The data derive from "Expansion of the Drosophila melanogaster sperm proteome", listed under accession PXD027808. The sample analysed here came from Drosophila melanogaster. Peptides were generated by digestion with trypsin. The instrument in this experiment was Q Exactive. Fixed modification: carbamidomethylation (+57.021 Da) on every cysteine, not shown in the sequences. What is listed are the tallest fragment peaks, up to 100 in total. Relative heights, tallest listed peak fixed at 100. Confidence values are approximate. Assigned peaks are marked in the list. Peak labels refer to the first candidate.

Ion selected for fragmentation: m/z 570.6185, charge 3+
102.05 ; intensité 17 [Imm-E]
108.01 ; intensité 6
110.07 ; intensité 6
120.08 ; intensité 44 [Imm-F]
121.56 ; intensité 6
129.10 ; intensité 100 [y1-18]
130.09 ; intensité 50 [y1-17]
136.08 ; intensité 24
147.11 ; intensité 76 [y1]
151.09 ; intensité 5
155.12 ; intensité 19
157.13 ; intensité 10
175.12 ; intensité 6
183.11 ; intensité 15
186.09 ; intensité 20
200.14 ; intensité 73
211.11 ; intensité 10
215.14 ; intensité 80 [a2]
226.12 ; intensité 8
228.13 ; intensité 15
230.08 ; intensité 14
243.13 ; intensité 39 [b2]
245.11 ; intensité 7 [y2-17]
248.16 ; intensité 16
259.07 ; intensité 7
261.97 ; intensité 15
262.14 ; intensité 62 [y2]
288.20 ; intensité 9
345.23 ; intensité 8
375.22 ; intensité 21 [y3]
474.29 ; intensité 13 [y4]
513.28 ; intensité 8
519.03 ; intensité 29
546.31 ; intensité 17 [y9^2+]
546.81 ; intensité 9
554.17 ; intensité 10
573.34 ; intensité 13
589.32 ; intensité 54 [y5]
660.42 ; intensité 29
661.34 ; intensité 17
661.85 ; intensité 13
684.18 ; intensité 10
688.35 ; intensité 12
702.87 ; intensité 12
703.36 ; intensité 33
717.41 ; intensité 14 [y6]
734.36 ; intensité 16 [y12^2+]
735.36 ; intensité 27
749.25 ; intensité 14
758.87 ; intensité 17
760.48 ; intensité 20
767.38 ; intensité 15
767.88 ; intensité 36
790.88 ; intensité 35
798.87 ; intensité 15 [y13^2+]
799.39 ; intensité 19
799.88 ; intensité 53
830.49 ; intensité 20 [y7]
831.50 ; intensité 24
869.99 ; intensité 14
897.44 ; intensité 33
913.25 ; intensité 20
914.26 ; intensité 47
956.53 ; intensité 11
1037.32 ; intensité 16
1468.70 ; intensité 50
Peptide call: IEM[+15.9949]NDNFLKDVIDK
Confidence: 99%
Calculated monoisotopic mass: 1708.8342 Da
Bonds covered: 10 of 13
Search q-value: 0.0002
Source protein: Dynein heavy chain at 62B (Dhc62B, Q7KVA7)
Organism: Drosophila melanogaster
Observed mass: 1708.834 Da
Order taken from the database: M3-D5, N6-F7